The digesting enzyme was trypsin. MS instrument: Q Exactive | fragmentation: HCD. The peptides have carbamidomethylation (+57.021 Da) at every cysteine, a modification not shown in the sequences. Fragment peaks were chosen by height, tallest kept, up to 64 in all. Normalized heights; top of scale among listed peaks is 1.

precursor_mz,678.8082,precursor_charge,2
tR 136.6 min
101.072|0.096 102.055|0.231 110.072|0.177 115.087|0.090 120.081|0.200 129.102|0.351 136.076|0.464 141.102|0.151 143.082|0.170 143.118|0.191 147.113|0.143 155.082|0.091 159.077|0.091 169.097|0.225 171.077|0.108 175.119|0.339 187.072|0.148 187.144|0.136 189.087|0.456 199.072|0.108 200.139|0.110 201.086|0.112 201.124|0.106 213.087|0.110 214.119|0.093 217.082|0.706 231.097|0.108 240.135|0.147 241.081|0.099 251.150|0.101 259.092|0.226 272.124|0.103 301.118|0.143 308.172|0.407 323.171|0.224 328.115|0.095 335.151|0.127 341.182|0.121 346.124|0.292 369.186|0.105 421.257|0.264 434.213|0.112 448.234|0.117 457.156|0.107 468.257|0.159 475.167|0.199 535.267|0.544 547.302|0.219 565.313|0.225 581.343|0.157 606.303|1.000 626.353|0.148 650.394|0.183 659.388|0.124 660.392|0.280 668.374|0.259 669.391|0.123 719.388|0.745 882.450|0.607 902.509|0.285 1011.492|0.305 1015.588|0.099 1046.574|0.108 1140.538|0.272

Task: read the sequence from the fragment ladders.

Precursor: m/z 678.8082; charge: 2+; neutral mass: 1355.602 Da.

For the y series, read from the C-terminus and start from water plus a proton (19.018):
y1 175.119: +156.101 = R
y2 335.151: +160.032 = C(+57.02)
y3 448.234: +113.083 = L/I
y4 535.267: +87.033 = S
y5 606.303: +71.036 = A
y6 719.388: +113.085 = L/I
y7 882.450: +163.062 = Y
y8 1011.492: +129.042 = E
y9 1140.538: +129.046 = E
Beyond the last y ion, up to the whole peptide (MH+): 216.07 = a gap, perhaps D + T, or E + S

For the b series, read from the N-terminus and start from a proton (1.007):
b2 217.082: +216.075 = a gap, perhaps D + T, or E + S
b3 346.124: +129.042 = E
b4 475.167: +129.043 = E

What the steps support is <gap 216.075>EEYLASLCR; they leave the rest open. Leu and Ile weigh the same, so both are written L.

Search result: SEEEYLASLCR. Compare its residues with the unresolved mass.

SE weighs 216.075, for the gap of 216.075.
Calculated mass 1355.603 Da; observed 1355.602 Da.

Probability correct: 0.99
Fragment annotation: y1 at 175.119, y2 at 335.151, y3 at 448.234, y4 at 535.267, y5 at 606.303, y6 at 719.388, y7 at 882.450, y8 at 1011.492, y9 at 1140.538, b2 at 217.082, b3 at 346.124, b4 at 475.167, b2-H2O at 199.072, b3-H2O at 328.115, b4-H2O at 457.156, a2 at 189.087, int AS at 159.077, int SL at 201.124, int EE-CO at 231.097, int EE-H2O at 241.081, int EE at 259.092, imm E at 102.055, imm Y at 136.076